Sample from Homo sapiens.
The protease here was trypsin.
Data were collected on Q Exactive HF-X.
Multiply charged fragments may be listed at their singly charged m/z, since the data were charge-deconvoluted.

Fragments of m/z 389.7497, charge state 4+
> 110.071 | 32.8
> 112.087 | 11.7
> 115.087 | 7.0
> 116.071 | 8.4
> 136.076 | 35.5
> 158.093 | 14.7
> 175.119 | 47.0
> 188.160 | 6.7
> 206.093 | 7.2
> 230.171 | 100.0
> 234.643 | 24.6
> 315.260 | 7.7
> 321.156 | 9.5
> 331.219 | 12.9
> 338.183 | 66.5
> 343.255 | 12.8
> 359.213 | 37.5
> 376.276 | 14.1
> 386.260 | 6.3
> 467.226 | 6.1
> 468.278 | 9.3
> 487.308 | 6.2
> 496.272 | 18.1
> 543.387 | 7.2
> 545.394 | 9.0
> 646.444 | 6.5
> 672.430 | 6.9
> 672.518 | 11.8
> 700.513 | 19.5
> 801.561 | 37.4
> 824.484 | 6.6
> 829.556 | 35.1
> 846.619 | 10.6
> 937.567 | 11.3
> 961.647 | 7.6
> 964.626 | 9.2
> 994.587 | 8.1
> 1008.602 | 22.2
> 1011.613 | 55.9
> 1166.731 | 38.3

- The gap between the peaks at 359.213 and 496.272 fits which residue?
  A gap of 137.059 fits histidine (H), residue mass 137.059.

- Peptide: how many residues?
  A total of 7 residues.

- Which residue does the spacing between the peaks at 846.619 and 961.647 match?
  The residue mass of aspartate (D) is 115.027, which matches the gap of 115.028.

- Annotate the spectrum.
  376.276 y1 | 846.619 y3 | 961.647 y4 | 359.213 b1 | 496.272 b2 | 331.219 a1 | 468.278 a2 | 110.071 immonium H | 230.171 tag ion

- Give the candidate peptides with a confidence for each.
  [+229.1629]-EHVDK[+229.1629]LK[+229.1629]
Estimated probability: 0.99
Competing matches: none

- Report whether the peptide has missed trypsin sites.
  1 left uncut: after K5.

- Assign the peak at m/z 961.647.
  The peak at m/z 961.647 belongs to y4, i.e. the last 4 residues (DKLK), charge 1+.